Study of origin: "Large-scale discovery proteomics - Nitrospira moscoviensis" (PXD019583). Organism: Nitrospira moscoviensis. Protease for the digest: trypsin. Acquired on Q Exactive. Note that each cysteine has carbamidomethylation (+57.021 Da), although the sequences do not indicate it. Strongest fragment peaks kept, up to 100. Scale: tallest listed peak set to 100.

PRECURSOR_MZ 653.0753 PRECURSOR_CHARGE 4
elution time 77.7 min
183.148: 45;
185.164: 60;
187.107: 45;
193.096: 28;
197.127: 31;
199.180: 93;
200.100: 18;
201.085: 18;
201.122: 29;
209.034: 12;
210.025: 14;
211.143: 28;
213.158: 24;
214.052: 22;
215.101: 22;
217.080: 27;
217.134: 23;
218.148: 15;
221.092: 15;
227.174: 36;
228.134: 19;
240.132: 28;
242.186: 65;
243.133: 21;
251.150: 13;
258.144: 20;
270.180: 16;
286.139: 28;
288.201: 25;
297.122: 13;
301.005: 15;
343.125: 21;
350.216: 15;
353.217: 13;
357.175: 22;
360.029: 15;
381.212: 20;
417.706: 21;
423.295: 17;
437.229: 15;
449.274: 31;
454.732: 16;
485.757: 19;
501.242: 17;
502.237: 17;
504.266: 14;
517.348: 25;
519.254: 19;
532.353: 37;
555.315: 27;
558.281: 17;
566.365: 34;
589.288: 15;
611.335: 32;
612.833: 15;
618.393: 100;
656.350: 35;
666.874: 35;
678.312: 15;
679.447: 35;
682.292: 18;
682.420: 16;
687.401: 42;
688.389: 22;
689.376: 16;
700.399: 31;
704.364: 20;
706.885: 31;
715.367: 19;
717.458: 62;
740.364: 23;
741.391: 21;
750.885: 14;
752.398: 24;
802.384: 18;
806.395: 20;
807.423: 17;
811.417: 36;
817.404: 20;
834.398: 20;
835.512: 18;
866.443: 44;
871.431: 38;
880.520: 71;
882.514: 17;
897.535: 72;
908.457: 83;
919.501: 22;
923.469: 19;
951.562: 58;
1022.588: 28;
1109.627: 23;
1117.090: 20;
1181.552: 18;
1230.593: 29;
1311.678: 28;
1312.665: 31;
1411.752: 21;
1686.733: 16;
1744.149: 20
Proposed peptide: EKFNPFGYTDVSDSAAYVTTLRK, probability 99%
Mods: none; Precursor mass error: -3.4 ppm; Backbone bonds with an ion: 11 of 22; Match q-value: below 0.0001; Protein match: Uncharacterized protein (NITMOv2_0502, A0A0K2G7L3)
Marked peaks: y5 (618.393), y7 (880.520), y6 (717.458), y8 (951.562), y12^2+ (656.350), y9 (1022.588), b2-18 (240.132), y12 (1311.678), y10^2+ (555.315), y4 (517.348), y10 (1109.627), b2 (258.144), b4 (519.254), b7-18 (802.384), b4-17 (502.237), b4-18 (501.242), y11^2+ (612.833)
Probably mixed in: AGKPVILVDASPAEAAFFR, charge 3, m/z 653.69; its peaks: b6 (566.365), b7 (679.447), y8 (908.457), y11 (1181.552)